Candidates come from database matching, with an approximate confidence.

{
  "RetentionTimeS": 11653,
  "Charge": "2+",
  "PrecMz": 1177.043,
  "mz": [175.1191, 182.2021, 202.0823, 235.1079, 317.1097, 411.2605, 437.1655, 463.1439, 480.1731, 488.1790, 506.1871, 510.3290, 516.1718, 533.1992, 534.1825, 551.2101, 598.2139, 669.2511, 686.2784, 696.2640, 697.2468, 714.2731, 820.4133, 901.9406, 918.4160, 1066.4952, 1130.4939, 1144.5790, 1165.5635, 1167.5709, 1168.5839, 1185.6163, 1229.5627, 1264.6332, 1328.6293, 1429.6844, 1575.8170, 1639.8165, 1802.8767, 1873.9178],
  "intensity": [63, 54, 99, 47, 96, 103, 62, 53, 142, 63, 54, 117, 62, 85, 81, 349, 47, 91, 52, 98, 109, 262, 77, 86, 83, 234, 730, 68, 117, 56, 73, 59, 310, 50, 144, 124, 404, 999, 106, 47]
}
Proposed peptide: NSDYAYPLTVVPDQFSM[+15.9949]AYR
Confidence: 99%
Modifications: oxidation on M17; Molecular formula: C106H153N25O34S; Cleavages seen: 11 of 19; Order not fixed by the main ion series: N1-S2, P7-L8, P12-D13, Q14-Y19
Peak annotations: y1+ = 175.1191; b2+ = 202.0823; internal YA = 235.1079; b3+ = 317.1097; internal PLTV = 411.2605; internal SDYA = 437.1655; b4-NH3+ = 463.1439; b4+ = 480.1731; internal PLTVV = 510.3290; b5-H2O+ = 533.1992; b5-NH3+ = 534.1825; b5+ = 551.2101; a6+ = 686.2784; b6-H2O+ = 696.2640; b6-NH3+ = 697.2468; b6+ = 714.2731; y14++ = 820.4133; y15++ = 901.9406; y7+ = 918.4160; y9-CH4SO+ = 1066.4952; y9+ = 1130.4939; y10-CH4SO+ = 1165.5635; y10+ = 1229.5627; y11-CH4SO+ = 1264.6332; y11+ = 1328.6293; y12+ = 1429.6844; y14-CH4SO+ = 1575.8170; y14+ = 1639.8165; y15+ = 1802.8767; y16+ = 1873.9178

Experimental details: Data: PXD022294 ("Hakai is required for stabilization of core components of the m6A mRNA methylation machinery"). This one is from Drosophila melanogaster. Conditions of this sample: strain: S2R+; material: cells; genotype: control knockdown (lacZ dsRNA). Cleavage enzyme: trypsin. The instrument in this experiment was Q Exactive Plus; ions were fragmented by HCD.